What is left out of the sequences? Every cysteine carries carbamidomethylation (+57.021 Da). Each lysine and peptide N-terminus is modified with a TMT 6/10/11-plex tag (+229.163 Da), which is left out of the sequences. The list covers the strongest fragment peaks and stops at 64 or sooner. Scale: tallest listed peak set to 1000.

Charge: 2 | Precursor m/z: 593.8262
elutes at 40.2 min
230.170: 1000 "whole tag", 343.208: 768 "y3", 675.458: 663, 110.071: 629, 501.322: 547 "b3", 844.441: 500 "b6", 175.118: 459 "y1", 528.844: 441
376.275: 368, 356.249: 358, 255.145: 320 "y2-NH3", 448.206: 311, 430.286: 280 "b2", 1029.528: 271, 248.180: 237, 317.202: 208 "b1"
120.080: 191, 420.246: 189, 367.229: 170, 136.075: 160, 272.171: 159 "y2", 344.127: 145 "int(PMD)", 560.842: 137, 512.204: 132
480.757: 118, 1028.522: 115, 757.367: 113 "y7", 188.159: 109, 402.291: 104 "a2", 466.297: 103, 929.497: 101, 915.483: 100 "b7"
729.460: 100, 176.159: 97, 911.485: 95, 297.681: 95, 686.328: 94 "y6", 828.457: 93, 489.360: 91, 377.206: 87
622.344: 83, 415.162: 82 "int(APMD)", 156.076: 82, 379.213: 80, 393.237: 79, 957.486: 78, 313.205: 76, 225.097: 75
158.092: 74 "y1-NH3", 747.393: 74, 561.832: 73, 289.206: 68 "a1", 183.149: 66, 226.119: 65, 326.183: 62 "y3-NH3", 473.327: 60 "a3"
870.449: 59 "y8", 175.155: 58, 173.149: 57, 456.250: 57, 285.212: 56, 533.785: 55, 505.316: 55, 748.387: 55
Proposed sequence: SLAPMDAPR, secure
PTMs: only the fixed ones
Calculated monoisotopic mass: 1185.6379 Da
Precursor mass error: -0.0 ppm
Bonds covered: 6 of 8
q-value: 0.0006
Order not shown by the fragments: P4-D6

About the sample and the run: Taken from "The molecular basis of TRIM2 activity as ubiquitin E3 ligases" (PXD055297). Species listed for the study: Homo sapiens and Mus musculus. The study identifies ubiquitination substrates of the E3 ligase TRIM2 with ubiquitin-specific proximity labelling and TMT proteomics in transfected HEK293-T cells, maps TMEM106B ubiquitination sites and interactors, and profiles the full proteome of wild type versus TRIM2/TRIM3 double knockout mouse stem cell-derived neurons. Sample conditions: method: TMT isobaric labelling, high pH reversed-phase fractionation, nanoLC-MS/MS DDA; fraction: fraction 10. Proteins were cut into peptides with trypsin. Fragmentation mode: HCD.